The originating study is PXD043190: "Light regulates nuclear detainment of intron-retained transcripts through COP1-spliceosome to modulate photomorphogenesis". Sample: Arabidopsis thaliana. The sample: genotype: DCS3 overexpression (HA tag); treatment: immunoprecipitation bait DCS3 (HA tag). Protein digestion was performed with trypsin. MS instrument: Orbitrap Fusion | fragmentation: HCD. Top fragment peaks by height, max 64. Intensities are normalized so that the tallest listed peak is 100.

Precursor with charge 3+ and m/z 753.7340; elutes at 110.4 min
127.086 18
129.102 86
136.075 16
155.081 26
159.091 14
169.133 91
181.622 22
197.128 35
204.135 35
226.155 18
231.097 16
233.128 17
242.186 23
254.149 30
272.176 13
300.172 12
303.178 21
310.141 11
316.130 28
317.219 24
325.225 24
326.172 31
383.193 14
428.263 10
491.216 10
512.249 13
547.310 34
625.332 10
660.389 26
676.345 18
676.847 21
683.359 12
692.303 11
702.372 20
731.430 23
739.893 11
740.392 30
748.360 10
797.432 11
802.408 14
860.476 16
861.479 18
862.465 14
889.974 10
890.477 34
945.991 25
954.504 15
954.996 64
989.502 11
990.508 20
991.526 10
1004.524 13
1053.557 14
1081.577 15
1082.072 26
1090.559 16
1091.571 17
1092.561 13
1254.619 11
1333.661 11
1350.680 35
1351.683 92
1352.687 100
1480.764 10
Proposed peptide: VGPVEWLKPYTEEAITELGK 0.98
Mods: none
Molecular formula: C105H163N23O32
Measured neutral mass: 2258.180 Da
Peak assignments: {"204.135": "y2", "317.219": "y3", "547.310": "y5", "660.389": "y6", "731.430": "y7", "860.476": "y8", "989.502": "y9", "1090.559": "y10", "1350.680": "y12", "739.893": "y13^2+", "254.149": "b3", "1333.661": "y12-17", "129.102": "a2", "226.155": "a3", "326.172": "internal PVE", "383.193": "internal GPVE", "428.263": "internal WLK", "491.216": "internal PYTE", "512.249": "internal PVEW", "625.332": "internal PVEWL", "136.075": "immonium Y", "159.091": "immonium W", "1091.571": "y10 M+1"}